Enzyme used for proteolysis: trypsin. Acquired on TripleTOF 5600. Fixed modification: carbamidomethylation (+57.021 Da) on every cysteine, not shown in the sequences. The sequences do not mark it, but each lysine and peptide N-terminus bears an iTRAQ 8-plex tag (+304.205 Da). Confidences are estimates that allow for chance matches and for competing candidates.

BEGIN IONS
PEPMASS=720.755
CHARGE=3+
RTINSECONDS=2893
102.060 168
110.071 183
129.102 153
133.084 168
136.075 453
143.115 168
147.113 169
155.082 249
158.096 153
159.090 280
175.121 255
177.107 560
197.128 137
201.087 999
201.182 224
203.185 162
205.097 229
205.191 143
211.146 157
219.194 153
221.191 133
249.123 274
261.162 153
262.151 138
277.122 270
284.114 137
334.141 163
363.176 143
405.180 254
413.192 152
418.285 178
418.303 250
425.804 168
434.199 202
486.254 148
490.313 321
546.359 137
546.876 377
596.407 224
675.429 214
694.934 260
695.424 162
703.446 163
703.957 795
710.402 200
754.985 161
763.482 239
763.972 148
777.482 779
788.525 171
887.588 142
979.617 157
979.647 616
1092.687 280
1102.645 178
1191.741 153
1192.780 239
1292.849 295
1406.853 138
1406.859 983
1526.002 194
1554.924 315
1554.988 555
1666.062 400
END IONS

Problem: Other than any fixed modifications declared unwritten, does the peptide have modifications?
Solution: Negative.

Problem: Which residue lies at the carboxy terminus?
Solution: Alanine (A)

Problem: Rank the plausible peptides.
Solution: LKEIVTNFLAGFEA
Estimated confidence: 0.99

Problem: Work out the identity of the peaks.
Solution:
418.303,b1
425.804,b2(2+)
979.647,b3
546.876,b4(2+)
596.407,b5(2+)
1292.849,b6
1406.859,b7
703.957,b7(2+)
777.482,b8(2+)
201.087,y2-18
405.180,y4-18
694.934,b7-18(2+)
695.424,b7-17(2+)
334.141,int(GFE)

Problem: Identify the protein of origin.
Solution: ATP synthase subunit alpha (ATP5F1A, A0ABI7YD11), residues 540 to 553.

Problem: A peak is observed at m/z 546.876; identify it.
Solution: The peak at m/z 546.876 is b4(2+): the first 4 residues (LKEI), charge 2+.